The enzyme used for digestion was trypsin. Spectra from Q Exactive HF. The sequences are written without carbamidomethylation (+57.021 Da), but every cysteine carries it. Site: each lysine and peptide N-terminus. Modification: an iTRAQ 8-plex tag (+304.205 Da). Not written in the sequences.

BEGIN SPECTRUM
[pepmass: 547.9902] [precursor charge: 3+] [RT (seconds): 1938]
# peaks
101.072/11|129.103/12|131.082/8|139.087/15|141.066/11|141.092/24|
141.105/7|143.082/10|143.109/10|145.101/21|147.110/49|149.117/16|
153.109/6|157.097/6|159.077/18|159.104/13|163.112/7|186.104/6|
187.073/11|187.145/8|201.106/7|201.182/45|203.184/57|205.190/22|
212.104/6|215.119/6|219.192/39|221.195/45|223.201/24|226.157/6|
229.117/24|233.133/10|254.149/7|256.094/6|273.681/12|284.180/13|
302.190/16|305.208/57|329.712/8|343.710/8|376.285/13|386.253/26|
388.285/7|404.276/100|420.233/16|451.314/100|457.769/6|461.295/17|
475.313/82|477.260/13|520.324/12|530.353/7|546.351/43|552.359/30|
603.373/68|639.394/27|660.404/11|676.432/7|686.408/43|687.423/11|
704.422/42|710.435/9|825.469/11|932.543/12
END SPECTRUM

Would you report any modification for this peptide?
No, none.

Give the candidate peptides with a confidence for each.
1. VAAGTLDASTK | 0.99

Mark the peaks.
131.082  internal-GT-CO
141.066  internal-GT-H2O
143.082  internal-AA
159.077  internal-GT
226.157  y1^2
229.117  internal-LD
305.208  whole tag
376.285  a1
404.276  b1
451.314  y1
475.313  b2
546.351  b3
552.359  y2
603.373  b4
639.394  y3
686.408  b5-H2O
704.422  b5
710.435  y4
825.469  y5
932.543  b7

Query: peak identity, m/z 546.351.
m/z 546.351 is b3: the first 3 residues (VAA), charge 1+.

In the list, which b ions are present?
b1, b2, b3, b4, b5 and b7.

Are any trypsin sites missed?
It has none.

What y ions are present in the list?
y1, y2, y3, y4 and y5.